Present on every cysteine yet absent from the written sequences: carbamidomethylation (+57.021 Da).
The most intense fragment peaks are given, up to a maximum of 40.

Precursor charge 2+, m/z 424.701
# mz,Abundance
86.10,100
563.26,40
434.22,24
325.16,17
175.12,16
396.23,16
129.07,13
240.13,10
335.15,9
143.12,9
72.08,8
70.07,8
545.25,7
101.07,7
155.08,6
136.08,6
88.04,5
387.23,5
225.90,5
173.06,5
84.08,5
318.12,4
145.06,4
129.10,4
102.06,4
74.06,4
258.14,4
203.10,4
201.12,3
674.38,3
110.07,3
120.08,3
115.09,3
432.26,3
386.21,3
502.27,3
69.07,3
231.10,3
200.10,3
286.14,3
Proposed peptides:
1. DGIEVCR (prob. 0.70)
2. DGLEVCR (prob. 0.25)
Neutral mass: 847.387 Da
Fragment assignments, taking the likeliest candidate: {"immonium V": 72.08, "immonium L/I": 86.10, "a1": 88.04, "immonium E": 102.06, "a2": 145.06, "b2": 173.06, "y1": 175.12, "a3": 258.14, "b3": 286.14, "y2-NH3": 318.12, "y2": 335.15, "y3": 434.22, "y4-H2O": 545.25, "y4": 563.26}

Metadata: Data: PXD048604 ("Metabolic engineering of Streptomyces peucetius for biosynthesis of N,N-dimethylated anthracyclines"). The sample was obtained from Streptomyces peucetius subsp. caesius. Proteolytic enzyme: trypsin. Recorded with HCD fragmentation (instrument: Q Exactive HF).